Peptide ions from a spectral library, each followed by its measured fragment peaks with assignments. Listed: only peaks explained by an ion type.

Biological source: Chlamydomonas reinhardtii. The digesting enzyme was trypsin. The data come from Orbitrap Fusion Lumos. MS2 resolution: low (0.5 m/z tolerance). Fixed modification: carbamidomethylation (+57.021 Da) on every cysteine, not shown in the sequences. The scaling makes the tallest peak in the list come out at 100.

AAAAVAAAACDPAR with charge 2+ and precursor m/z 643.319
115.1	13	a2
143.1	32	b2
158.1	17	y1-NH3
175.2	50	y1
214.1	63	b3
257.2	14	a4
285.2	53	b4
325.2	10	y3-H2O
326.2	20	y3-NH3
343.2	100	y3
356.2	26	a5
384.3	20	b5
427.2	17	a6
440.2	7	y4-H2O
455.2	14	b6
601.2	8	y5-NH3
618.2	7	y5
689.3	28	y6
690.3	8	y6 isotope
760.3	33	y7
761.4	9	y7 isotope
831.4	31	y8
832.4	14	y8 isotope
902.4	69	y9
903.4	31	y9 isotope
943.6	8	b11
1001.4	20	y10
1002.4	7	y10 isotope
1072.5	9	y11
Est. probability: 0.99